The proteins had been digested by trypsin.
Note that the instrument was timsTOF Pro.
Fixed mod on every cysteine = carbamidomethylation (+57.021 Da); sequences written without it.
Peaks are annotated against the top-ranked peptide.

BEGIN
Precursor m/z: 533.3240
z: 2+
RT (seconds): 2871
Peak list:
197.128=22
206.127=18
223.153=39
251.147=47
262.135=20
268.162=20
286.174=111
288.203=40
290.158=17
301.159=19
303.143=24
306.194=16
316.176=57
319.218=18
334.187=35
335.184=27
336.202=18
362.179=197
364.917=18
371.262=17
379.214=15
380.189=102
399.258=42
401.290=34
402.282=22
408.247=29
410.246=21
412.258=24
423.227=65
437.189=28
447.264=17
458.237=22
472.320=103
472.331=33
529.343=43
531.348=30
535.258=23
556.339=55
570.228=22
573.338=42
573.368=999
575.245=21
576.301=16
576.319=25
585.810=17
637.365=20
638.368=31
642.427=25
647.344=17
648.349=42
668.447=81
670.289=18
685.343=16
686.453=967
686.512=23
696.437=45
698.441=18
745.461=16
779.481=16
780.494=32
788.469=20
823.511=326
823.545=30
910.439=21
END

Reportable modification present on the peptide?
Modifications to report: none.

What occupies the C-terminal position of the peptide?
Arginine, symbol R.

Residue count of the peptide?
Residues: 9.

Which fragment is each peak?
223.153 [internal IH-CO] | 251.147 [internal IH] | 268.162 [internal LTA-H2O] | 286.174 [internal LTA] | 288.203 [y2] | 362.179 [b3-H2O] | 380.189 [b3] | 399.258 [internal LTAI] | 401.290 [y3] | 412.258 [y7²⁺] | 472.320 [y4] | 556.339 [y5-NH3] | 573.368 [y5] | 576.319 [b5-H2O] | 647.344 [b6-H2O] | 668.447 [y6-H2O] | 686.453 [y6] | 823.511 [y7]

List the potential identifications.
  EIHLTAIIR (99%)